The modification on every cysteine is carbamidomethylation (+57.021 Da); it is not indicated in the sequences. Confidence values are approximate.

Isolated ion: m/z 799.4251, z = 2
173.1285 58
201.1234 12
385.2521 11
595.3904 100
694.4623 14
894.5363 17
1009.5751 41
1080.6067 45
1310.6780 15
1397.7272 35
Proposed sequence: TVSTEADEAVPLPLR, secure
Modifications: none
Chemical formula: C69H116N18O25
Theoretical neutral mass: 1596.8359 Da
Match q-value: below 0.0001
Stretches of unproven order: T1-V2, T4-E5, E8-A9, P11-L12, P13-R15
Marked peaks: 595.3904 y5, 173.1285 a2, 1080.6067 y10, 1009.5751 y9, 1397.7272 y13, 894.5363 y8, 1310.6780 y12, 694.4623 y6, 201.1234 b2, 385.2521 y3

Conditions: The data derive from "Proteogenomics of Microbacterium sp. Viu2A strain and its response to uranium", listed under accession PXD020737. The sample material stems from Microbacterium sp. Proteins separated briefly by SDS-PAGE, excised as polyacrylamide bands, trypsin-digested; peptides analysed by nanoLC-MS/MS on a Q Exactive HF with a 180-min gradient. Recorded for this sample: strain: Viu2A. Protease: trypsin. Spectra from Q Exactive HF.